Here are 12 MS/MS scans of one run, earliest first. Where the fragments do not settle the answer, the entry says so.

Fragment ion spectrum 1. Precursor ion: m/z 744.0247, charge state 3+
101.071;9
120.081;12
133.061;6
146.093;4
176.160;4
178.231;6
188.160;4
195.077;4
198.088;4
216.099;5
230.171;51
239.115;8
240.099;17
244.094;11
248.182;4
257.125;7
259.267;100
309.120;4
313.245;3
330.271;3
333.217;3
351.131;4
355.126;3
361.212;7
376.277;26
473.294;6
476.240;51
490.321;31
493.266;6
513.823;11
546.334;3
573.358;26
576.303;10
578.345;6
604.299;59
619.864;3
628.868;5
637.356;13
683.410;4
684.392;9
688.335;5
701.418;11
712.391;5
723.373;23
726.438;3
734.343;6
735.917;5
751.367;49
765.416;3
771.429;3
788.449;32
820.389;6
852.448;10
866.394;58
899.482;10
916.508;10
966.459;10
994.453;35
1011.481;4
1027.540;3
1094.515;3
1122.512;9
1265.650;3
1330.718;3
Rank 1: (tmt)-MDQFN(deam)QQQQSQM(ox)NK(tmt)
Confidence: very strong, 99%
Annotation:
376.277  y1
490.321  y2
637.356  y3
765.416  y4
852.448  y5
361.212  b1
476.240  b2
604.299  b3
751.367  b4
866.394  b5
994.453  b6
1122.512  b7
473.294  y2-NH3
573.358  y3-CH4SO
701.418  y4-CH4SO
788.449  y5-CH4SO
916.508  y6-CH4SO
734.343  b4-NH3
333.217  a1
576.303  a3
723.373  a4
966.459  a6
1094.515  a7
198.088  QS-H2O internal
216.099  QS internal
244.094  DQ internal
257.125  QQ internal
101.071  imm(Q)
120.081  imm(F)
230.171  whole tag

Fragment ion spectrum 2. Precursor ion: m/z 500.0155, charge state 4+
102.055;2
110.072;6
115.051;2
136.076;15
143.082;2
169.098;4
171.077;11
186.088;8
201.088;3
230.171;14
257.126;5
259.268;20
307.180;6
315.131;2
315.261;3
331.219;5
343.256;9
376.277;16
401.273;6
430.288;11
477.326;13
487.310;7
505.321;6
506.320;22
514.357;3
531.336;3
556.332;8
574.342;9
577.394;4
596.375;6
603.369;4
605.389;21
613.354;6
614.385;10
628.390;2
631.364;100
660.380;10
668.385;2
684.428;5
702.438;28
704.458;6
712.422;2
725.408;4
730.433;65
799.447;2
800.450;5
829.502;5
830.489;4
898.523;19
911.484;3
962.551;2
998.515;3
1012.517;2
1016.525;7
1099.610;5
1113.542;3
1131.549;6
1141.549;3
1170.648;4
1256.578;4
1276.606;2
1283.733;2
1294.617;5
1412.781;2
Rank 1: not identified

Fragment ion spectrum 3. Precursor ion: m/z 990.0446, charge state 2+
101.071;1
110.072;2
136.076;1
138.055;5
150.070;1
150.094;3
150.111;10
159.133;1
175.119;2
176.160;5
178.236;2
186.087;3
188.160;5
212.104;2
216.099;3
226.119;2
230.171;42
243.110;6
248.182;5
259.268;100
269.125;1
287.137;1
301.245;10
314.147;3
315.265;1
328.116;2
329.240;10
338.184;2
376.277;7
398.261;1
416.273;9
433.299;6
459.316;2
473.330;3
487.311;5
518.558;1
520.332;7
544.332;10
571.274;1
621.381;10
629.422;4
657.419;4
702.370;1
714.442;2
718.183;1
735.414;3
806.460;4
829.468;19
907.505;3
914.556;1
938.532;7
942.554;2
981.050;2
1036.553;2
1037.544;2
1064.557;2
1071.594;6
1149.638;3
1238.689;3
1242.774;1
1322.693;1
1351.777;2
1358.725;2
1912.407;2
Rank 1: (tmt)-VSAGLGDIETANTSGK(tmt) isolated at M+1
Confidence: very strong, 99%
Annotation:
376.277  y1
433.299  y2
520.332  y3
621.381  y4
806.460  y6
907.505  y7
1036.553  y8
1149.638  y9
329.240  b1
416.273  b2
487.311  b3
544.332  b4
657.419  b5
714.442  b6
829.468  b7
942.554  b8
1071.594  b9
398.261  b2-H2O
301.245  a1
459.316  a3
629.422  a5
914.556  a8
216.099  SAG internal
269.125  TAN-H2O internal
287.137  TAN internal
230.171  whole tag

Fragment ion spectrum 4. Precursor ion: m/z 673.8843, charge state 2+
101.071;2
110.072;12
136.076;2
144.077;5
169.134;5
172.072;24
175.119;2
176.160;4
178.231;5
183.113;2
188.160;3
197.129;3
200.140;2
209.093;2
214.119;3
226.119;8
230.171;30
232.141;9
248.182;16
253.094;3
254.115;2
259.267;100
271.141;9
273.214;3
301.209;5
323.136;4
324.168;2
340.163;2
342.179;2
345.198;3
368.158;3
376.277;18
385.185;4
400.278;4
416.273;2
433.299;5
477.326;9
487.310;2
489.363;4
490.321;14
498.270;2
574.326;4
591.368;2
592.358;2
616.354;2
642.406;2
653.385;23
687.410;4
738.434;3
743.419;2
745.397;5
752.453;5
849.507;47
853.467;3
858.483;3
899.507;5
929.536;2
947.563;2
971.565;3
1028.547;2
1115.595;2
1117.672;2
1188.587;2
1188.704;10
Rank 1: (tmt)-ALC(cam)LIEANGR isolated at M+1
Confidence: weak, 55%
Other contenders: (tmt)-ALC(cam)LIEAN(deam)GR (very weak, 5%)
Either deamidation, or the instrument picked a heavier isotope.
Annotation under the best match:
175.119  y1
232.141  y2
301.209  b1
574.326  b3
687.410  b4
929.536  b6
273.214  a1
230.171  whole tag

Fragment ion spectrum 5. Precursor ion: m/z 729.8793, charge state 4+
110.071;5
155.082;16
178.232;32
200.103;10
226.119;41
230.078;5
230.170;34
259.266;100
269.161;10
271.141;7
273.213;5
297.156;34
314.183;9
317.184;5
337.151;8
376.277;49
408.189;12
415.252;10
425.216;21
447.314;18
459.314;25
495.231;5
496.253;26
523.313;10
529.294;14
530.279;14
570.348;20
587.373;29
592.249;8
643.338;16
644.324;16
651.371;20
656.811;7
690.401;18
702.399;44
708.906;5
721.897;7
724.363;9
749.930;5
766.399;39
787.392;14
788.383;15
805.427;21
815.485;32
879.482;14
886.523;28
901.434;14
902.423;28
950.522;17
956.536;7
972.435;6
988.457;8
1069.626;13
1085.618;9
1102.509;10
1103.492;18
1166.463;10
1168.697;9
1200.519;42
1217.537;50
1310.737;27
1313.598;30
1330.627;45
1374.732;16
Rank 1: (tmt)-ANNNSGN(deam)SNNLLVPGAAQAIDQM(ox)K(tmt)
Confidence: very weak, 30%
Other contenders: (tmt)-ANNNSGNSN(deam)NLLVPGAAQAIDQM(ox)K(tmt) (very weak, 25%); (tmt)-ANNNSGNSNN(deam)LLVPGAAQAIDQM(ox)K(tmt) (very weak, 15%); (tmt)-ANN(deam)NSGNSNNLLVPGAAQAIDQM(ox)K(tmt) (very weak, 15%)
Positional isomers that this scan does not fully resolve.
Annotation under the best match:
376.277  y1
523.313  y2
651.371  y3
766.399  y4
879.482  y5
950.522  y6
1374.732  y11
415.252  b2
529.294  b3
643.338  b4
787.392  b6
902.423  b7
1103.492  b9
1217.537  b10
1330.627  b11
459.314  y2-CH4SO
587.373  y3-CH4SO
702.399  y4-CH4SO
815.485  y5-CH4SO
886.523  y6-CH4SO
1085.618  y8-CH4SO
1310.737  y11-CH4SO
1200.519  b10-NH3
1313.598  b11-NH3
273.213  a1
200.103  GAA internal
226.119  PGA internal
271.141  AAQ internal
297.156  PGAA internal
425.216  PGAAQ internal
496.253  PGAAQA internal
230.170  whole tag

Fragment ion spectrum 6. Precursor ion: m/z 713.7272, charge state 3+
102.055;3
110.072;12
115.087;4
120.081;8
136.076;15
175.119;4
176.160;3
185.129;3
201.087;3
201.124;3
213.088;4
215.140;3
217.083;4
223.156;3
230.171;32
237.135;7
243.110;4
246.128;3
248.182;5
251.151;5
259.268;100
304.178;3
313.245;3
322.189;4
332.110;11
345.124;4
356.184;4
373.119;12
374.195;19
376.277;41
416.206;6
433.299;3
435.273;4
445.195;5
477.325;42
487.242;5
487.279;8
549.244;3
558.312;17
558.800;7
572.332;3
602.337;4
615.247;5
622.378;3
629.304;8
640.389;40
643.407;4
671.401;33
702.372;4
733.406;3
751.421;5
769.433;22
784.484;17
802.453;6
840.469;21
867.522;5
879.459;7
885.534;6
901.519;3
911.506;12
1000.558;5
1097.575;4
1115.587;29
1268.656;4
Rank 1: VHHIALLTDDIAAEYTK(tmt)
Confidence: very strong, 99%
Annotation:
376.277  y1
477.325  y2
640.389  y3
769.433  y4
840.469  y5
911.506  y6
237.135  b2
374.195  b3
487.279  b4
558.312  b5
671.401  b6
784.484  b7
885.534  b8
1000.558  b9
1115.587  b10
622.378  y3-H2O
751.421  y4-H2O
356.184  b3-H2O
867.522  b8-H2O
1097.575  b10-H2O
643.407  a6
185.129  IA internal
201.087  AE internal
215.140  LT internal
217.083  TD internal
223.156  HI-CO internal
251.151  HI internal
322.189  HIA internal
332.110  TDD internal
435.273  HIAL internal
445.195  LTDD internal
102.055  imm(E)
110.072  imm(H)
136.076  imm(Y)
230.171  whole tag

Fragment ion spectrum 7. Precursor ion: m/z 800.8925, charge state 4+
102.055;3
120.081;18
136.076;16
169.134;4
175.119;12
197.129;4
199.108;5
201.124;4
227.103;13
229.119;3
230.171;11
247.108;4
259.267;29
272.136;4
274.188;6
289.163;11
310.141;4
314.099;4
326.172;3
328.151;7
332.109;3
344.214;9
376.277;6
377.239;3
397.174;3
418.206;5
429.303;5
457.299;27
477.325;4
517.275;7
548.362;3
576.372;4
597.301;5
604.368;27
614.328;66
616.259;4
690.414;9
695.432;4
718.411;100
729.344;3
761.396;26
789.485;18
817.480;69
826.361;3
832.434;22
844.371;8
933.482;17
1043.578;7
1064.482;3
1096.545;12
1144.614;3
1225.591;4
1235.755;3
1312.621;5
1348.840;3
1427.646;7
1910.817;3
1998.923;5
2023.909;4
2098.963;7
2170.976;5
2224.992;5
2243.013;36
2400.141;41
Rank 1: (tmt)-NLFNVPETSSNLDIN(deam)SEYTAFPVENR
Confidence: moderate, 80%
Other contenders: (tmt)-NLFNVPETSSN(deam)LDINSEYTAFPVENR (very weak, 5%)
Annotation under the best match:
175.119  y1
289.163  y2
418.206  y3
517.275  y4
614.328  y5
761.396  y6
832.434  y7
933.482  y8
1096.545  y9
1225.591  y10
1312.621  y11
1427.646  y12
344.214  b1
457.299  b2
604.368  b3
718.411  b4
817.480  b5
1043.578  b7
1144.614  b8
272.136  y2-NH3
597.301  y5-NH3
429.303  a2
576.372  a3
690.414  a4
789.485  a5
169.134  VP-CO internal
197.129  VP internal
199.108  PE-CO internal
201.124  LD-CO internal
227.103  PE internal
229.119  LD internal
310.141  PET-H2O internal
314.099  N(deam)SE-H2O internal
326.172  VPE internal
328.151  PET internal
332.109  N(deam)SE internal
616.259  PETSSN internal
102.055  imm(E)
120.081  imm(F)
136.076  imm(Y)
230.171  whole tag

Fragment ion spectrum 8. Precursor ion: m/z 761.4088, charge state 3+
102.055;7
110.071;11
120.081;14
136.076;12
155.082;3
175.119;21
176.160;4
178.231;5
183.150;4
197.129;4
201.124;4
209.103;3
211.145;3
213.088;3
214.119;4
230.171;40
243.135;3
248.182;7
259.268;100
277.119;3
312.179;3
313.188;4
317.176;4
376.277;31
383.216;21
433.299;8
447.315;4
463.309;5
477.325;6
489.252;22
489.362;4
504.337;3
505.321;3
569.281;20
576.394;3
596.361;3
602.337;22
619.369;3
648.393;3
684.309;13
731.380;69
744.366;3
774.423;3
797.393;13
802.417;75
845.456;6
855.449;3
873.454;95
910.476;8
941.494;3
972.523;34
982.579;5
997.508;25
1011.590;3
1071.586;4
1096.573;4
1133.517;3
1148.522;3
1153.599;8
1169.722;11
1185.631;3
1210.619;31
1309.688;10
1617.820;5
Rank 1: (tmt)-SGDIEAAVVGGVSLLDADAHR isolated at M+1
Confidence: very strong, 99%
Annotation:
175.119  y1
312.179  y2
383.216  y3
569.281  y5
684.309  y6
797.393  y7
910.476  y8
997.508  y9
1096.573  y10
1153.599  y11
1210.619  y12
1309.688  y13
489.252  b3
602.337  b4
731.380  b5
802.417  b6
873.454  b7
972.523  b8
1071.586  b9
1185.631  b11
855.449  b7-H2O
774.423  a6
845.456  a7
201.124  SL internal
209.103  AH internal
214.119  VGG internal
243.135  IE internal
313.188  VVGG internal
102.055  imm(E)
110.071  imm(H)
230.171  whole tag

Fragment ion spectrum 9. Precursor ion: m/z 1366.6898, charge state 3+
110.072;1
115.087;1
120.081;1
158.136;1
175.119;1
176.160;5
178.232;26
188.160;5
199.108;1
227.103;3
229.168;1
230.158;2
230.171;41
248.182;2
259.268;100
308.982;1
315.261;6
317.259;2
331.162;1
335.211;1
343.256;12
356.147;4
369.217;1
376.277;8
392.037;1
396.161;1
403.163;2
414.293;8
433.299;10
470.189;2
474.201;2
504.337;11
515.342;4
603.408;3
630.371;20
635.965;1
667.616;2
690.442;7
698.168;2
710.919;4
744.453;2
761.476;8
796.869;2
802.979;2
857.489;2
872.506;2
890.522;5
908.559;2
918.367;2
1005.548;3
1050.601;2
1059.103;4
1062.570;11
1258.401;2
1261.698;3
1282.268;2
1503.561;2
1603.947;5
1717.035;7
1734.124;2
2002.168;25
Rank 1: (tmt)-ATDC(cam)GIPEENC(cam)FIMDNGEVLALK(tmt)GDEASVAGK(tmt)
Confidence: strong, 90%
Annotation:
376.277  y1
433.299  y2
504.337  y3
603.408  y4
690.442  y5
761.476  y6
890.522  y7
1005.548  y8
1062.570  y9
1603.947  y12
1717.035  y13
908.559  y14++
2002.168  y16
744.453  y6-NH3
872.506  y7-H2O
356.147  PEE internal
470.189  PEEN internal
474.201  IMDN internal
120.081  imm(F)
230.171  whole tag

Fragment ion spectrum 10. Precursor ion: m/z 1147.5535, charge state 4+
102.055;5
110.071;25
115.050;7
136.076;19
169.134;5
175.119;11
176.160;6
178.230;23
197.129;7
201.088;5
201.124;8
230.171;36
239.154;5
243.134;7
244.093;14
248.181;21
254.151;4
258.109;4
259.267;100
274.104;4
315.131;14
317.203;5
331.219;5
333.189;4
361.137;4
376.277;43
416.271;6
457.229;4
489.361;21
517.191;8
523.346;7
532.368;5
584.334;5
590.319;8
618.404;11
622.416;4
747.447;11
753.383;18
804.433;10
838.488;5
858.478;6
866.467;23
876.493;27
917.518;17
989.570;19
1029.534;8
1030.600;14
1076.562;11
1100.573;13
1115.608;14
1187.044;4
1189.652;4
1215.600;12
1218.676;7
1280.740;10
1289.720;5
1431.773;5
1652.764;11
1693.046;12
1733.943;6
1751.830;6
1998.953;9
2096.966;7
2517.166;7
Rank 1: (tmt)-TMQYLYAN(deam)GDQHVFM(ox)DTSSYEQLELSATQIEEELK(tmt)
Confidence: very strong, 98%
Annotation:
376.277  y1
489.361  y2
618.404  y3
747.447  y4
876.493  y5
989.570  y6
1218.676  y8
1289.720  y9
1076.562  y16++
331.219  b1
590.319  b3
753.383  b4
866.467  b5
1029.534  b6
1100.573  b7
1215.600  b8
1652.764  b12
1751.830  b13
858.478  y5-H2O
2096.966  b16-CH4SO
244.093  AN(deam)G internal
102.055  imm(E)
110.071  imm(H)
136.076  imm(Y)
230.171  whole tag

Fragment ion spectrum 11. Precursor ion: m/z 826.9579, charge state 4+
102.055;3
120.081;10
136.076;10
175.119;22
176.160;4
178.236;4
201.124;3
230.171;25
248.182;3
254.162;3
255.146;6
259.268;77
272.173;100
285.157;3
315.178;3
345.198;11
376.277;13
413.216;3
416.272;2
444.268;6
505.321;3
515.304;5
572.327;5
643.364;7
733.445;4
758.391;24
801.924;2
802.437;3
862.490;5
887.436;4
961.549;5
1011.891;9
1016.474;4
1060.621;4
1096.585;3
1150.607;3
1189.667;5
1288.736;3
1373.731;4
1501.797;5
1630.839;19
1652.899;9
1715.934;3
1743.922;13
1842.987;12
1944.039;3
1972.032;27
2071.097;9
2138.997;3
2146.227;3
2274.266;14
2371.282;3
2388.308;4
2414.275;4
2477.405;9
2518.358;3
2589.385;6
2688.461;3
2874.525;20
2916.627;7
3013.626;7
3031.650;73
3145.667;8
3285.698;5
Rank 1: (tmt)-DVAGADEEK(tmt)QELVEVVEFLK(tmt)DPR isolated at M+2
Confidence: very strong, 99%
Annotation:
175.119  y1
272.173  y2
345.198  b1
444.268  b2
515.304  b3
572.327  b4
643.364  b5
758.391  b6
887.436  b7
1016.474  b8
1373.731  b9
1501.797  b10
1630.839  b11
1743.922  b12
1842.987  b13
1972.032  b14
2071.097  b15
2916.627  b20
3031.650  b21
254.162  y2-H2O
255.146  y2-NH3
3013.626  b21-H2O
416.272  a2
1715.934  a12
1944.039  a14
733.445  FLK(tmt)D internal
102.055  imm(E)
120.081  imm(F)
230.171  whole tag

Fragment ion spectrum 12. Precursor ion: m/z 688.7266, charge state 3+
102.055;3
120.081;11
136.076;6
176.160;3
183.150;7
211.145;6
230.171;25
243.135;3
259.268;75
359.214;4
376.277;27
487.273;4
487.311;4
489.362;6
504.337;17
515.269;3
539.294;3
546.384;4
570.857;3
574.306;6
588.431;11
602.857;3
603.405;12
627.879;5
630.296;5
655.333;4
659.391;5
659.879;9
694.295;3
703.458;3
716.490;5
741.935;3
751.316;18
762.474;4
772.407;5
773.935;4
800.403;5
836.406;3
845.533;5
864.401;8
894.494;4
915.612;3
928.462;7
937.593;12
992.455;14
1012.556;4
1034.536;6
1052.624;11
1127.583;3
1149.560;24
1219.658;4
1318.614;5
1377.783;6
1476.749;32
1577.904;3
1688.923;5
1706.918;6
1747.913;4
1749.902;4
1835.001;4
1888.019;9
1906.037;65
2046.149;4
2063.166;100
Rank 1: (tmt)-EQSLPLDDVLDVLK(tmt) with a sodium ion in place of a proton (+21.982 Da) (unlocalised)
Confidence: strong, 90%
Annotation:
376.277  y1
489.362  y2
588.431  y3
703.458  y4
915.612  y6
1052.624  y7
1377.783  y10
1577.904  y12
359.214  b1
487.273  b2
574.306  b3
1012.556  b7
1149.560  b8
1476.749  b11
102.055  imm(E)
230.171  whole tag

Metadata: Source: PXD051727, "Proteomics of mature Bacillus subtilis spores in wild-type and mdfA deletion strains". Species: Bacillus subtilis PY79. Sample conditions: strain: PY79; material: mature spores; extract: high pH reversed-phase peptide fraction; fraction: 3. The protein sample was treated with trypsin for digestion. Instrument of acquisition: Orbitrap Fusion.